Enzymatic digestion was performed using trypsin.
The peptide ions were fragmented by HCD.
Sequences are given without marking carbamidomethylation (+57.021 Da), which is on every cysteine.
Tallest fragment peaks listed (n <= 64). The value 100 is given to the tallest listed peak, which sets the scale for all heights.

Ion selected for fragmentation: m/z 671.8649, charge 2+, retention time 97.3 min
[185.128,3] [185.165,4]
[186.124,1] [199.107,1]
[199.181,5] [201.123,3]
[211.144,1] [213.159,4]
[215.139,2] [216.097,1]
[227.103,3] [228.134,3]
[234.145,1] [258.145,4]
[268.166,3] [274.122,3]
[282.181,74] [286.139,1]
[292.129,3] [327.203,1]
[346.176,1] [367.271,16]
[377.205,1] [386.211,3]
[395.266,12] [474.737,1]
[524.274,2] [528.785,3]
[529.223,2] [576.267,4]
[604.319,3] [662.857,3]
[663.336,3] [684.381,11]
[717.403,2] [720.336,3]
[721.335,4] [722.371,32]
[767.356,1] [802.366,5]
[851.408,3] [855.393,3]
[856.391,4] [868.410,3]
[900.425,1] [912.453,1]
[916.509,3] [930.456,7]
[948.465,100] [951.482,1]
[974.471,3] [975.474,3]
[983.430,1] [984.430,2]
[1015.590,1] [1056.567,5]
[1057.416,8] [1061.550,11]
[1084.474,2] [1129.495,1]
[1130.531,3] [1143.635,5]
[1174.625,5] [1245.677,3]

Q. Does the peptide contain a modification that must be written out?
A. Affirmative: deamidation on Q6.

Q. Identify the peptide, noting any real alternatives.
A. PALIPQ[Deamidated]PTFTEK (99%)

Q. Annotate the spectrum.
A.
- 377.205: y3
- 524.274: y4
- 722.371: y6
- 851.408: y7
- 948.465: y8
- 474.737: y8++
- 1061.550: y9
- 1174.625: y10
- 1245.677: y11
- 282.181: b3
- 395.266: b4
- 258.145: y2-H2O
- 930.456: y8-H2O
- 367.271: a4
- 662.857: precursor-H2O++
- 185.128: int. AL
- 199.107: int. PT
- 211.144: int. IP
- 227.103: int. PQ[Deamidated]
- 346.176: int. PTF
- 576.267: int. PTFTE

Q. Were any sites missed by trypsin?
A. None present.

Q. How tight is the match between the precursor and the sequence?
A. Calculation gives m/z 671.8663, hence an error of -2.1 ppm.

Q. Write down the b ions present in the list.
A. b3 and b4.

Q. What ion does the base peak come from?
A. For m/z 948.465, the assignment is y8: the last 8 residues (PQPTFTEK), charge 1+.